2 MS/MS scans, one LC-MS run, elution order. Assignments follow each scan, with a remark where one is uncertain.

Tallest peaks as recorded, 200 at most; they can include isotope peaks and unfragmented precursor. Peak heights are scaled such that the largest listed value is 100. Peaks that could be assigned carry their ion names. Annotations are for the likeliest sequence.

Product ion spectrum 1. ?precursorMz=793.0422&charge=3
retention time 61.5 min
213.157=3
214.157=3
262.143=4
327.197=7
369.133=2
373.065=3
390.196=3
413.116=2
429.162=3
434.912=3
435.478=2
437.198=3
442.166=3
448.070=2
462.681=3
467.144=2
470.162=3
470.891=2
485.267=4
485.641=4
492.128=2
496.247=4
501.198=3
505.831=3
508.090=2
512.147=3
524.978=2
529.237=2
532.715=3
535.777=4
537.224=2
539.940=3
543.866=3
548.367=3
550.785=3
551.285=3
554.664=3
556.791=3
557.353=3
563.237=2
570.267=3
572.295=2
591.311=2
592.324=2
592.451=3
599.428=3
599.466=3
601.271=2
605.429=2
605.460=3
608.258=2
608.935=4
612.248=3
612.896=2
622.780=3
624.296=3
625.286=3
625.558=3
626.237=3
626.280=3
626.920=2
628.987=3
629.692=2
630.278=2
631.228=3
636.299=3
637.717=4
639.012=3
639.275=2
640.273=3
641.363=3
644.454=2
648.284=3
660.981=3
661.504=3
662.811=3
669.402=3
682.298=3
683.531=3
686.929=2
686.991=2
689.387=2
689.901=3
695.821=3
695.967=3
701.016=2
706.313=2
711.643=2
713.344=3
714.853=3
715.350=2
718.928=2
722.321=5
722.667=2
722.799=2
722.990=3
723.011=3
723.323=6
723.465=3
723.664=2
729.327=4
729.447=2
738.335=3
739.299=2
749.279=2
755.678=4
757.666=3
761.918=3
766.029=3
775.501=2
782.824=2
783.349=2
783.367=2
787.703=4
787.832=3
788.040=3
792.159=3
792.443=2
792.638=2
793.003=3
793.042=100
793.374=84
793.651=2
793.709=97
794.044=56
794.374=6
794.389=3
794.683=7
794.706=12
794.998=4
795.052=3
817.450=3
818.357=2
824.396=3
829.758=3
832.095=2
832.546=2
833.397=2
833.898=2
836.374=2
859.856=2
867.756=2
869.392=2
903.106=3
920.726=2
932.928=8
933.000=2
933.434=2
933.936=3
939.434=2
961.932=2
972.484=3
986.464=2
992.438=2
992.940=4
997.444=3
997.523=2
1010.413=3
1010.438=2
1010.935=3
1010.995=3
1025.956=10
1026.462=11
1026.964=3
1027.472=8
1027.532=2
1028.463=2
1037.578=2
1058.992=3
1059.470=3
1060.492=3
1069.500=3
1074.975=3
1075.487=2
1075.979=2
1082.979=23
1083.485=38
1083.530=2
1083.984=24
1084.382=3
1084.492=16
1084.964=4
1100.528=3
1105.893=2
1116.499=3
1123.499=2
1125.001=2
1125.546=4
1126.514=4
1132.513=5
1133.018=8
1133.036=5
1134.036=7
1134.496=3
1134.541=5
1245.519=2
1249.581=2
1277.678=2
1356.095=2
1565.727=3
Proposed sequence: unidentified
Observed mass: 2376.105 Da

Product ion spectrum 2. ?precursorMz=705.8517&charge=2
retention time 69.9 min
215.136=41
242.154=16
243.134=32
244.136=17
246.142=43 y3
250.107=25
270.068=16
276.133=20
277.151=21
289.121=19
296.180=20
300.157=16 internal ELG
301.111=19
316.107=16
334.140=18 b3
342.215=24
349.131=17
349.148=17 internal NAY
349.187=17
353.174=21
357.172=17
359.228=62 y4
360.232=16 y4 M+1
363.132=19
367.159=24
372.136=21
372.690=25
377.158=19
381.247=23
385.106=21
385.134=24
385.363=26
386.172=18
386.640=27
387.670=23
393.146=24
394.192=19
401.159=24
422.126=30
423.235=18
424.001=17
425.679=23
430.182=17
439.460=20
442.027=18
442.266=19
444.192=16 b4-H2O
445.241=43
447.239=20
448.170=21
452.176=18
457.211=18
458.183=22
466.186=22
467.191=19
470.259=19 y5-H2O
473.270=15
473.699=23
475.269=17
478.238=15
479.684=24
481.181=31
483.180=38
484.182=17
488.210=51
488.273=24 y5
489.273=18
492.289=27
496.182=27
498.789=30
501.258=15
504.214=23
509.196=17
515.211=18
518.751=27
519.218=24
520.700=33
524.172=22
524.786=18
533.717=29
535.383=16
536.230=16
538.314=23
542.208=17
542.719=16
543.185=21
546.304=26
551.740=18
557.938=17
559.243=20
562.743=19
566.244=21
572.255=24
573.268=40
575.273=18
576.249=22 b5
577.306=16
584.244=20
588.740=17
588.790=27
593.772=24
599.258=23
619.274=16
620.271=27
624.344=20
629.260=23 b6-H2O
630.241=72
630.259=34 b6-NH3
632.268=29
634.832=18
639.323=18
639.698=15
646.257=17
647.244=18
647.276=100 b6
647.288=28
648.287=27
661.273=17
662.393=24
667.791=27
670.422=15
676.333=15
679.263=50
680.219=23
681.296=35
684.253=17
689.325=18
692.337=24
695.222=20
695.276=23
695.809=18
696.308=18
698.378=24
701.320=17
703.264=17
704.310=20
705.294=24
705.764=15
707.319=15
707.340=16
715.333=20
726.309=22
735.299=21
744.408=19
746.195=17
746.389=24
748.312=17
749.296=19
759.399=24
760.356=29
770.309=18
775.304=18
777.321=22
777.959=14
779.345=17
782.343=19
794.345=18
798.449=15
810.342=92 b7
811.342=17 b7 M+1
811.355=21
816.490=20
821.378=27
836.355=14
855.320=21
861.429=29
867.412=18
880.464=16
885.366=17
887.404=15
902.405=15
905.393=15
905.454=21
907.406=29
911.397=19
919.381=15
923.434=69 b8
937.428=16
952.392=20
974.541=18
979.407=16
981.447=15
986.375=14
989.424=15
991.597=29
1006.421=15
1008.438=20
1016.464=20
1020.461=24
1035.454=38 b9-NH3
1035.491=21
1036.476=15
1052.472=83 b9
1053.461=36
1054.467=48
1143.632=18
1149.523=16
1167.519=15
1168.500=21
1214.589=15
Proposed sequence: DAFQNAYLELGGL
ID confidence: very high
Modified residues: none | Protein match: Sodium/potassium-transporting ATPase subunit alpha-1 (ATP1A1, P05023) | Species: Homo sapiens | Observed mass: 1409.689 Da

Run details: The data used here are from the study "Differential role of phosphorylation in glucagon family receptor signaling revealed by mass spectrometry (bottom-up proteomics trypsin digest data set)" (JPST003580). The sample was prepared from Homo sapiens. The study asks which C-terminal tail residues of glucagon-family class B1 GPCRs (GCGR, GIPR, GLP-1R) become phosphorylated after agonist stimulation. In this bottom-up dataset, HEK293-derived cells transiently expressing FLAG-tagged GCGR or GIPR were stimulated for 10 min with 1 µM native peptide agonist or DMSO vehicle. In a further GCGR experiment, cells were treated with a biotinylated agonist or antagonist and the receptor was enriched on streptavidin. Receptors were immunoprecipitated or enriched and digested with trypsin for phosphopeptide quantification. Recorded for this sample: strain: FreeStyle 293-F; material: cells; treatment: glucagon (1-29); dose: 1 µM; time: 10 min. enzyme=trypsin.